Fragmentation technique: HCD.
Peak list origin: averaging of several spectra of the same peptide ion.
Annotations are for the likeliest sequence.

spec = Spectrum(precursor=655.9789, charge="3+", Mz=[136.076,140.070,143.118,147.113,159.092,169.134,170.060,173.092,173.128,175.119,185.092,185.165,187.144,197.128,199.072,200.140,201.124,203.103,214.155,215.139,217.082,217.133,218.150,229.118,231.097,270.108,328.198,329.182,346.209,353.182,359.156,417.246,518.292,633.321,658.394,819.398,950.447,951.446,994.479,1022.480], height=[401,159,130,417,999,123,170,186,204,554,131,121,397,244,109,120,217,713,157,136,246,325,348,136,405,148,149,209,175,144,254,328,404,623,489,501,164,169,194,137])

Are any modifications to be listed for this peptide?
Yep: oxidation on M10.

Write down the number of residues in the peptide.
17 residues.

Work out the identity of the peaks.
147.113 = y_1, 218.150 = y_2, 346.209 = y_3, 417.246 = y_4, 518.292 = y_5, 633.321 = y_6, 819.398 = y_7, 231.097 = b_2, 359.156 = b_3, 200.140 = y_2-18, 201.124 = y_2-17, 328.198 = y_3-18, 329.182 = y_3-17, 203.103 = a_2, 173.092 = int TA, 199.072 = int DT-18, 217.082 = int DT, 229.118 = int LD, 159.092 = immonium W

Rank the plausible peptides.
1) TEQLQLDTAM[Oxidation]WDTAQAK (99%)

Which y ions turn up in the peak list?
y1, y2, y3, y4, y5, y6 and y7.

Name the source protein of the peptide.
D-galactose/methyl-galactoside binding periplasmic protein MglB (mglB, P0AEE5), residues 196 to 212.

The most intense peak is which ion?
The ion immonium W accounts for m/z 159.092: the immonium ion of tryptophan.

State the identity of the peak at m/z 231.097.
The ion observed at m/z 231.097 is b_2. It represents the first 2 residues (TE), charge 1+.